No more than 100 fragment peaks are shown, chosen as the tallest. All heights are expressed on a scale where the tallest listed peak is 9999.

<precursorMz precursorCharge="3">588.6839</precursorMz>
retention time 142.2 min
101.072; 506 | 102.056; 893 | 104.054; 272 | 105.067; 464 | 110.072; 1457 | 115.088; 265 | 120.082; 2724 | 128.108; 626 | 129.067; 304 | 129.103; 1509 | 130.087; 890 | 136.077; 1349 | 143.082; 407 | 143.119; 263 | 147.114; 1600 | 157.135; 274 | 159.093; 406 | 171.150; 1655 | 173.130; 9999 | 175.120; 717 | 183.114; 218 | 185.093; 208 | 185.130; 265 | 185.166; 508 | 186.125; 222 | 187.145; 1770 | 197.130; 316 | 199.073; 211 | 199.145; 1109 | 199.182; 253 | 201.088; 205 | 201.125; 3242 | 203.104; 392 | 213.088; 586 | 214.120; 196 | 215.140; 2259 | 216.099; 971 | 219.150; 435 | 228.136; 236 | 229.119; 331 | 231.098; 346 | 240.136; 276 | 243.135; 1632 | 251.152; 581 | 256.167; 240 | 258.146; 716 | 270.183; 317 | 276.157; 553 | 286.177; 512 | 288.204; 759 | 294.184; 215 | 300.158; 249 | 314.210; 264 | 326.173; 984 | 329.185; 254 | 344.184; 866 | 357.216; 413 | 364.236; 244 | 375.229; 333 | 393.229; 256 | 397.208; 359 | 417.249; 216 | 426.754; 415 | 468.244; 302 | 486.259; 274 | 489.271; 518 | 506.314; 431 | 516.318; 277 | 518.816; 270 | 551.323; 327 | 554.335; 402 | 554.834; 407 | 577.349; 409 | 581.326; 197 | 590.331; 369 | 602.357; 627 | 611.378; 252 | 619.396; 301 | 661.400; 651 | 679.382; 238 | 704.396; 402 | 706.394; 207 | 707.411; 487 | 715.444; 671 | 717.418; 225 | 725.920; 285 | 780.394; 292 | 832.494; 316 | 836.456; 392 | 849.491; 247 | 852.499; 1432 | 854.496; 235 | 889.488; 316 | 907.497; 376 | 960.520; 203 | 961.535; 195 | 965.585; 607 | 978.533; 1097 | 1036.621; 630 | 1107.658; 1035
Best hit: SIIETIAAIHLLNVEK
Posterior probability: 99%
Lower-ranked matches: n/a
Modifications: none
Elemental formula: C80H138N20O24
Precursor error: +6.0 ppm
Matched intensity: 64%
Cleavages seen: 13 of 15
Precursor neutral mass: 1763.030 Da
Order not fixed by the main ion series: S1-I2, T5-I6
Fragment matches: 173.130 a2, 201.125 b2, 215.140 internal TI, 187.145 internal TI-CO, 243.135 internal IE, 147.114 y1, 129.103 y1-H2O, 110.072 immonium H, 852.499 y7, 1107.658 y10, 326.173 internal IET-H2O, 102.056 immonium E, 130.087 y1-NH3, 344.184 internal IET, 258.146 y2-H2O, 715.444 y6, 661.400 y12^2+, 1036.621 y9, 602.357 y5, 965.585 y8, 213.088 internal ET-H2O, 251.152 internal IH, 276.157 y2, 489.271 y4, 286.177 internal TIA, 426.754 y7^2+, 357.216 y3-H2O, 143.082 internal AA, 554.834 y10^2+ iso1, 554.335 y10^2+, 203.104 internal ET-CO, 231.098 internal ET, 375.229 y3, 229.119 internal VE, 197.130 internal TI-H2O, 725.920 y13^2+, 157.135 internal IA-CO, 518.816 y9^2+, 115.088 internal AA-CO, 185.130 internal IA, 314.210 b3, 393.229 internal AAIH, 364.236 internal IHL, 256.167 internal IAA, 228.136 internal LN, 186.125 internal NV-CO, 183.114 b2-H2O, 214.120 internal NV

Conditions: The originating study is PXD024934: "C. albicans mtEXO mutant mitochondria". Sample source (organism): Candida albicans. Sample details: material: isolated mitochondria; extract: FASP trypsin digest. The proteins underwent trypsin digestion. Setup: LTQ Orbitrap Elite, HCD.